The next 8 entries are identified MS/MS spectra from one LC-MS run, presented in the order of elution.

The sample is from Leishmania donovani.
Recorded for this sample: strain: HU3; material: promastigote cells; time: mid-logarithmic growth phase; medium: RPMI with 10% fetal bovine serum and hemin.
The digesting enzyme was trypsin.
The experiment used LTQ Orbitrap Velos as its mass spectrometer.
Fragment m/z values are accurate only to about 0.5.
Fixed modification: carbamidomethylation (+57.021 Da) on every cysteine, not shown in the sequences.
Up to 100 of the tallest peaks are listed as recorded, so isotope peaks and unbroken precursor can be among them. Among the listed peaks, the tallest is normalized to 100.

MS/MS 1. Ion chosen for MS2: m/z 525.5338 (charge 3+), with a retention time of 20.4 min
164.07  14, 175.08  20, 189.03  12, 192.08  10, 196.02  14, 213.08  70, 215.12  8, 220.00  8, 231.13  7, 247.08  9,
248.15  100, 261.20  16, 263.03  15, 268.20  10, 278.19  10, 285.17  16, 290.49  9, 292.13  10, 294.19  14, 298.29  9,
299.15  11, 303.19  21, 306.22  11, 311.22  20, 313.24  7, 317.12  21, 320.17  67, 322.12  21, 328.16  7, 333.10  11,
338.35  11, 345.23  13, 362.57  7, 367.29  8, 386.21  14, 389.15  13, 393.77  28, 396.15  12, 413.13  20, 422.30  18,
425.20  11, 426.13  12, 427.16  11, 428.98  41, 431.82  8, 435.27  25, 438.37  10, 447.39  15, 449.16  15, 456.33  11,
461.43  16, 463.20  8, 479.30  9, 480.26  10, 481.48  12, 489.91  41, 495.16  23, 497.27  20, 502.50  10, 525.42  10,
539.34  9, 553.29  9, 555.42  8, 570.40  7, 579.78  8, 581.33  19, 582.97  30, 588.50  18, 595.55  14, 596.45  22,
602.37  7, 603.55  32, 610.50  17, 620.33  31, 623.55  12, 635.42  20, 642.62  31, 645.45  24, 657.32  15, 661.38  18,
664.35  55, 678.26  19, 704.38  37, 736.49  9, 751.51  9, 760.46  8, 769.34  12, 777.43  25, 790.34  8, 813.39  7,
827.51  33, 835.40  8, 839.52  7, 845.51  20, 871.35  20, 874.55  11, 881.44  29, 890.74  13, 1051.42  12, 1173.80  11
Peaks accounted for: 175.08: y1, 231.13: b2-NH3, 248.15: b2, 362.57: b6-H2O^2, 582.97: y10^2, 603.55: y5, 657.32: b11^2 or a5, 664.35: y11^2, 704.38: y6, 871.35: b7
Potential peptides:
* SCYNCGETGHM[+15.9949]SR, probability 0.90
Backbone bonds with an ion: 5 of 12
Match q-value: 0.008

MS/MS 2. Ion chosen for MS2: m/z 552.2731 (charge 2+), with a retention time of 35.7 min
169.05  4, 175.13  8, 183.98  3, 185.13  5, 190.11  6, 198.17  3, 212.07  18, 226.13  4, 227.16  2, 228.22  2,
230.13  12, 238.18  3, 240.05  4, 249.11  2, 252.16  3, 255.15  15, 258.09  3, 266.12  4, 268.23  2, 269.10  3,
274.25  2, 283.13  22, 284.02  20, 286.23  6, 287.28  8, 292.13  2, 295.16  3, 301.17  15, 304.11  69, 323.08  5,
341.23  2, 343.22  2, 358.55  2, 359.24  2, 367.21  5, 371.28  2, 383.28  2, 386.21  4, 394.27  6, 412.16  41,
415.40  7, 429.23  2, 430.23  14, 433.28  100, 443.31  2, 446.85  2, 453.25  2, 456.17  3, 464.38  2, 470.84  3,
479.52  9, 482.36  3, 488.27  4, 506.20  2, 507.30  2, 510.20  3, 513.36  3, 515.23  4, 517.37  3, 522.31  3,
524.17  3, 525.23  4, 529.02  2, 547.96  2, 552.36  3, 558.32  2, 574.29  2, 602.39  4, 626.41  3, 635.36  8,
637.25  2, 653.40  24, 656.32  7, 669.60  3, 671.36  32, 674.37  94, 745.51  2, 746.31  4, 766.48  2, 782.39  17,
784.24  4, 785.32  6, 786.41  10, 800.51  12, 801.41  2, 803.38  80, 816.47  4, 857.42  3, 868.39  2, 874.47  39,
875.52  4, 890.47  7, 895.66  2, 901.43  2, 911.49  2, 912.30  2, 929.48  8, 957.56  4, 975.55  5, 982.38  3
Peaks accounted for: 175.13: y1, 212.07: b3-H2O, 230.13: b3, 283.13: b4-H2O, 301.17: b4, 304.11: y2, 412.16: b5-H2O, 430.23: b5, 433.28: y3, 558.32: b6, 653.40: b7-H2O, 656.32: y5-H2O, 671.36: b7, 674.37: y5, 782.39: b8-H2O, 786.41: y6-NH3, 800.51: b8, 801.41: b8 iso1, 803.38: y6, 857.42: y7-NH3, 874.47: y7, 875.52: y7 iso1, 929.48: b9, 957.56: y8-H2O, 975.55: y8
Potential peptides:
* GATAEQIEER, probability 0.99
Backbone bonds with an ion: 8 of 9
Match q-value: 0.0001

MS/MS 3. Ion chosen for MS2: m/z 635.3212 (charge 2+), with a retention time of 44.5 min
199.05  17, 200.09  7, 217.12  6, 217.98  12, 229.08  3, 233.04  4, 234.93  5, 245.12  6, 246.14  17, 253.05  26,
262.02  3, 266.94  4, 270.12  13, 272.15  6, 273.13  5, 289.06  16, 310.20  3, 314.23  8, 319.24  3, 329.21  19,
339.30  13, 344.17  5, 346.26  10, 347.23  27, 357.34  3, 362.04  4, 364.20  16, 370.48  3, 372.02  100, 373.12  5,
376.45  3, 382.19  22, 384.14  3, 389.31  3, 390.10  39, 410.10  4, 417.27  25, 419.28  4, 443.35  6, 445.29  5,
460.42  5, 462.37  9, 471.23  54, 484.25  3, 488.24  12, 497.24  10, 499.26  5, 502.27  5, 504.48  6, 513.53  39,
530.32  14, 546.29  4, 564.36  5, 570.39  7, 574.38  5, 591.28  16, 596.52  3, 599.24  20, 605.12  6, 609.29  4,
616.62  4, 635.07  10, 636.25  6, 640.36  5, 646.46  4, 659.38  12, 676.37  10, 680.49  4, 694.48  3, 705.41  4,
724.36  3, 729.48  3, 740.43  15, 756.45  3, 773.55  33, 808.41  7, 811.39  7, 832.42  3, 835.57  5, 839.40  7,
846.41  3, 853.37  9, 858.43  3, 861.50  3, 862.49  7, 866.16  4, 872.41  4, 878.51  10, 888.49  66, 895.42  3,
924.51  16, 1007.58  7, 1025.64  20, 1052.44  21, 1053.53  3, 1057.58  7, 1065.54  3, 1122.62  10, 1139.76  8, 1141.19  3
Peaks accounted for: 217.12: a2, 217.98: y2, 245.12: b2, 329.21: y3-NH3, 346.26: y3, 364.20: b3-H2O, 382.19: b3, 417.27: y4, 497.24: b4, 513.53: y9^2, 530.32: y5, 659.38: y6, 740.43: b6, 756.45: y7-NH3, 773.55: y7, 853.37: b7, 888.49: y8, 924.51: b8, 1007.58: y9-H2O, 1025.64: y9, 1052.44: b9, 1053.53: b9 iso1
Potential peptides:
* MLHDNELAQAK, probability 0.99
Backbone bonds with an ion: 8 of 10
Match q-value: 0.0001

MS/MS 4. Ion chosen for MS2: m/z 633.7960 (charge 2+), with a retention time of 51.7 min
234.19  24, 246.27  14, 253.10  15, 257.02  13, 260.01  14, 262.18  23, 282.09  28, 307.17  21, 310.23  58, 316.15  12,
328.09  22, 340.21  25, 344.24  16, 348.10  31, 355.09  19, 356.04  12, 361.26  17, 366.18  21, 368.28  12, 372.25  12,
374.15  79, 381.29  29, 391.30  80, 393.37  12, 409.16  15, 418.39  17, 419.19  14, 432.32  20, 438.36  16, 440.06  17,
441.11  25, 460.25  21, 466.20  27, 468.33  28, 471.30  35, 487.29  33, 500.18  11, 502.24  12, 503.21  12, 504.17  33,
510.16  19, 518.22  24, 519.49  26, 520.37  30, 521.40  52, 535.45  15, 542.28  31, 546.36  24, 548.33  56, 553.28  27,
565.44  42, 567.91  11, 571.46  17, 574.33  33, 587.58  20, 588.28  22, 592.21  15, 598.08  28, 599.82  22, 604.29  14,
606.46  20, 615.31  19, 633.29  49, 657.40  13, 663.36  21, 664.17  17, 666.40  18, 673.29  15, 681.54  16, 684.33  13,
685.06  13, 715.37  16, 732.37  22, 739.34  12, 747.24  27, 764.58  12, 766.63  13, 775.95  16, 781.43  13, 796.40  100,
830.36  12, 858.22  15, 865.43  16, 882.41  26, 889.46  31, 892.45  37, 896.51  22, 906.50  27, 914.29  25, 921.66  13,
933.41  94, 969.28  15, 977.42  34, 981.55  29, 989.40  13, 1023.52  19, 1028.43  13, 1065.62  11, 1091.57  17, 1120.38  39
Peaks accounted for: 262.18: y2, 316.15: b3-H2O, 409.16: y3, 466.20: y4, 471.30: b4, 553.28: y5, 681.54: y6, 796.40: y7, 933.41: y8, 1120.38: b10
Potential peptides:
* GYIHDQSGFDK, probability 0.99
Backbone bonds with an ion: 8 of 10
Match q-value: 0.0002

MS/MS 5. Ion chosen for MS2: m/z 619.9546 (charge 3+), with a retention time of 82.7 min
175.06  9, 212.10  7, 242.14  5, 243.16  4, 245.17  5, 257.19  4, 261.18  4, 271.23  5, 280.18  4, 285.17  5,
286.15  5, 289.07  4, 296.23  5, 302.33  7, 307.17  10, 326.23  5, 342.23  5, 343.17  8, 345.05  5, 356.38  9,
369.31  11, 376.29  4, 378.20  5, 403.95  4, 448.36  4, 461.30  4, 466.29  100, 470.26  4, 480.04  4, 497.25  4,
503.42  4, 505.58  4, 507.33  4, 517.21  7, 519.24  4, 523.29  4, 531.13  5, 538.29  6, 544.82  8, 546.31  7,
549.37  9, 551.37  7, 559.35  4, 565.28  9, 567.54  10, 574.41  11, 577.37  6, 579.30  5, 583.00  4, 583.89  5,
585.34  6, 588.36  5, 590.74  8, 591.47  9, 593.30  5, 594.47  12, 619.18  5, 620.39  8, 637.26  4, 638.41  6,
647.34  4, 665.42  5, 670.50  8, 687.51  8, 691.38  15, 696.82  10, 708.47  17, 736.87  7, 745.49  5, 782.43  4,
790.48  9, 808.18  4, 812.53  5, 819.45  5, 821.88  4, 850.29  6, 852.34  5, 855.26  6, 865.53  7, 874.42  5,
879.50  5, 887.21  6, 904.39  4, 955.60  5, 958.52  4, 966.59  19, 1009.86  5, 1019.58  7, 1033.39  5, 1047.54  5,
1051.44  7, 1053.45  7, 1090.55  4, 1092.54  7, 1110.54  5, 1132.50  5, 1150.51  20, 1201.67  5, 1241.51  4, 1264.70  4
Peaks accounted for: 175.06: y1, 261.18: a2, 289.07: b2, 369.31: y3, 448.36: y4-H2O, 466.29: y4, 565.28: b4, 577.37: y5-NH3, 594.47: y5, 647.34: y11^2, 691.38: y6-NH3, 696.82: b11^2, 708.47: y6, 790.48: y7-NH3, 904.39: b7, 1051.44: b8, 1132.50: b9-H2O, 1150.51: b9
Potential peptides:
* CQEFHDSFVNQPPPR, probability 0.99
Backbone bonds with an ion: 9 of 14
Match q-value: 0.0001

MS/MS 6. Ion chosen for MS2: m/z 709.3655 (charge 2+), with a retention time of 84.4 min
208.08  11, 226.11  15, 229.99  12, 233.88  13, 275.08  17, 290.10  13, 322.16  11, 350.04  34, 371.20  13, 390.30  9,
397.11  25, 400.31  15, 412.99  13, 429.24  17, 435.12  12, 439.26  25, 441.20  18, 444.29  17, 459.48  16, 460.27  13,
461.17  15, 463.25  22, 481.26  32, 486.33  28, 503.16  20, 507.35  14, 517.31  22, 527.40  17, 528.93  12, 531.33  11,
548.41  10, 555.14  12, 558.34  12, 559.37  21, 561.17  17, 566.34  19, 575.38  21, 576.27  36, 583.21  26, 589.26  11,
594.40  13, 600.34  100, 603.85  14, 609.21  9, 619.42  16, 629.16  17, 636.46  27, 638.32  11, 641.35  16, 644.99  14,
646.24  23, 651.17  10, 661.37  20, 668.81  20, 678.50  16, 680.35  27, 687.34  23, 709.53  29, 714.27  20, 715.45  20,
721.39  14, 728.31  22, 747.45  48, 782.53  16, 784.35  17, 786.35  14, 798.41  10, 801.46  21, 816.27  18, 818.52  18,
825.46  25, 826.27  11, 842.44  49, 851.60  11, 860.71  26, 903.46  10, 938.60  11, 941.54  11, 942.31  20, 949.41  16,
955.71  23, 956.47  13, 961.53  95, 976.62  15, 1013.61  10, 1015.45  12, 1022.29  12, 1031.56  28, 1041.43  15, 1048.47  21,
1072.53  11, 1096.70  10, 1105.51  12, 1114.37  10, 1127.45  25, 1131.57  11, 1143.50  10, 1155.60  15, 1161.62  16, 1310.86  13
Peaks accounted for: 275.08: y2, 322.16: a3, 350.04: b3, 371.20: y3-H2O, 463.25: b4, 503.16: y4, 558.34: b5-H2O, 576.27: b5, 600.34: y5, 687.34: b6-NH3, 818.52: b7, 842.44: y7, 1143.50: b10
Potential peptides:
* FSDILQNPNNQK, probability 0.99
Backbone bonds with an ion: 6 of 11
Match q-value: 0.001

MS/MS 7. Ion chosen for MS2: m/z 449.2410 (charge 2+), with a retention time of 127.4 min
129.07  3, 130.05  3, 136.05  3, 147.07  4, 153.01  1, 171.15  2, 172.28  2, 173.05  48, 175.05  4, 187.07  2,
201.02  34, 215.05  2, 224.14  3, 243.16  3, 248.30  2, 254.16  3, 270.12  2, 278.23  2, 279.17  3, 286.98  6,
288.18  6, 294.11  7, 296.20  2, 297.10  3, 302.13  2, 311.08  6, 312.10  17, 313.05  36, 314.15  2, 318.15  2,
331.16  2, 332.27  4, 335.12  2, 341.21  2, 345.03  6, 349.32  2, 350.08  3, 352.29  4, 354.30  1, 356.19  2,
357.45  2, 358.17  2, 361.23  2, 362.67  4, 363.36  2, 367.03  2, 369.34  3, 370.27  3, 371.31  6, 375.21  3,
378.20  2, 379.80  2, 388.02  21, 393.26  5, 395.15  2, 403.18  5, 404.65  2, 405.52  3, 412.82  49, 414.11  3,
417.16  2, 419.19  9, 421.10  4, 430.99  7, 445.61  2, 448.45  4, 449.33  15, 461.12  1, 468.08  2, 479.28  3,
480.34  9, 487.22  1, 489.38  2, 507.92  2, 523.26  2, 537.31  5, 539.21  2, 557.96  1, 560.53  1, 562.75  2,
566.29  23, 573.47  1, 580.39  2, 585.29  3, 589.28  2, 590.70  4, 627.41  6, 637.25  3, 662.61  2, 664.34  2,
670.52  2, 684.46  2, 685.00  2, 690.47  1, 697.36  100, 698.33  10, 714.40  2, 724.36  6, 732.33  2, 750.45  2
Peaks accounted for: 173.05: a2, 175.05: y1, 201.02: b2, 288.18: y2, 419.19: y3, 479.28: b4, 566.29: y4, 697.36: y5, 698.33: y5 iso1
Potential peptides:
* TVMFMLR, probability 0.99
Backbone bonds with an ion: 5 of 6
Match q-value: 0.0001

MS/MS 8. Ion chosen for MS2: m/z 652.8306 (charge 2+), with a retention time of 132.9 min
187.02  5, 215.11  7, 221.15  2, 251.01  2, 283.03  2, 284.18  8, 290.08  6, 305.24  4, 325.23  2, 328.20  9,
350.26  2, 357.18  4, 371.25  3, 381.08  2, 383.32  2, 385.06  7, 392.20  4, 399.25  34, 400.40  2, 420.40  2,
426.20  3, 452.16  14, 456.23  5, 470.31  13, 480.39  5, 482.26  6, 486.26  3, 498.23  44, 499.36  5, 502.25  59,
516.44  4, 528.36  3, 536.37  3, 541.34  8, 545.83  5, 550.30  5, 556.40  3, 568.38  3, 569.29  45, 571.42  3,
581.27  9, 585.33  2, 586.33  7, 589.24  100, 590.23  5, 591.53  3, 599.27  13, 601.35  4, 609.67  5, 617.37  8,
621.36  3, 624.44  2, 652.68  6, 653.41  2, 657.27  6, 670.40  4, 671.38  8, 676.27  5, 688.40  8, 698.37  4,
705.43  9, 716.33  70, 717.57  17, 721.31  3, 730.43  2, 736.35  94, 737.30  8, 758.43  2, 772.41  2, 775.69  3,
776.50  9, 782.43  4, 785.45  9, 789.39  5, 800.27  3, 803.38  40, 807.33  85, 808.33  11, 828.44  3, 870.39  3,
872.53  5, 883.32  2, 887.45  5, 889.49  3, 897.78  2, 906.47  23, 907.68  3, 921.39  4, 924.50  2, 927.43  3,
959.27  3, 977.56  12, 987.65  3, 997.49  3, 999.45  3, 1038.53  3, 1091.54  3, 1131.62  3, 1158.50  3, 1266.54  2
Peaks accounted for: 187.02: a2, 215.11: b2, 290.08: y2, 328.20: b3, 371.25: a4, 399.25: b4, 400.40: b4 iso1, 470.31: a5, 498.23: b5, 499.36: b5 iso1, 502.25: y4, 541.34: a6, 569.29: b6, 589.24: y5, 590.23: y5 iso1, 688.40: a7, 698.37: b7-H2O, 716.33: b7, 736.35: y6, 737.30: y6 iso1, 785.45: b8-H2O, 789.39: y7-H2O, 803.38: b8, 807.33: y7, 808.33: y7 iso1, 872.53: a9, 889.49: y8-NH3, 906.47: y8, 977.56: y9, 997.49: b10-H2O
Potential peptides:
* DVLAVAFSPDDR, probability 0.99
Backbone bonds with an ion: 8 of 11
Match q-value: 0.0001